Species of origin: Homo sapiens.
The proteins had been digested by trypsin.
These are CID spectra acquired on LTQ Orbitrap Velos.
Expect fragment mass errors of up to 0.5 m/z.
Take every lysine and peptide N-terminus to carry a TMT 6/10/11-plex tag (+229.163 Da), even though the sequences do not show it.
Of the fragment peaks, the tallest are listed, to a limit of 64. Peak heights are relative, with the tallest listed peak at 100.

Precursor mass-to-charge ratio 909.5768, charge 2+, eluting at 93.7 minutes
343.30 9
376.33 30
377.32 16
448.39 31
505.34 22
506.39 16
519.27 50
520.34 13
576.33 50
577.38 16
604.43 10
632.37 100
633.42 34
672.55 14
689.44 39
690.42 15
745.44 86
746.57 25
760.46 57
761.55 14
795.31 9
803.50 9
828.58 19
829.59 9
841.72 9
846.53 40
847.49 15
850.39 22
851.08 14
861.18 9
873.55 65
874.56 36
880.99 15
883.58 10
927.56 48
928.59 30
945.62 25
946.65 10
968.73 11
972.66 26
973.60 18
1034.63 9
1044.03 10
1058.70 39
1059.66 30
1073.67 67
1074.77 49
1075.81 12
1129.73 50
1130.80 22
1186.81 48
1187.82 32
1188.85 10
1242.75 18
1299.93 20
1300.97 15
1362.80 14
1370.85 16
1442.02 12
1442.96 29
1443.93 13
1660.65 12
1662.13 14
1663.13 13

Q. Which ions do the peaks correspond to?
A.
y1	376.33
b2	448.39
y2	505.34
b3	519.27
b3 isotope	520.34
y3	576.33
y3 isotope	577.38
a4	604.43
b4	632.37
b4 isotope	633.42
y4	689.44
y4 isotope	690.42
b5	745.44
b5 isotope	746.57
y5	760.46
y5 isotope	761.55
b6-H2O	828.58
b6-H2O isotope	829.59
b6	846.53
b6 isotope	847.49
y6	873.55
y6 isotope	874.56
b7-H2O	927.56
b7-H2O isotope	928.59
b7	945.62
b7 isotope	946.65
y7	972.66
y7 isotope	973.60
b8	1058.70
b8 isotope	1059.66
y8	1073.67
y8 isotope	1074.77
b9	1129.73
b9 isotope	1130.80
y9	1186.81
y9 isotope	1187.82
b10	1242.75
y10	1299.93
y10 isotope	1300.97
y11	1370.85
y12	1442.02
b12	1442.96
b12 isotope	1443.93

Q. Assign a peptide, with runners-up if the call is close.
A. FAALITVLALAEK 0.99

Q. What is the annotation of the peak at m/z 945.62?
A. The m/z 945.62 peak is b7, meaning the first 7 residues (FAALITV), charge 1+.

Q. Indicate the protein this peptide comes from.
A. HEAT repeat-containing protein 1 (HEATR1, Q9H583), residues 2082 to 2094.

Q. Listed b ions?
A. b2, b3, b4, b5, b6, b7, b8, b9, b10 and b12.

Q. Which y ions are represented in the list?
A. y1, y2, y3, y4, y5, y6, y7, y8, y9, y10, y11 and y12.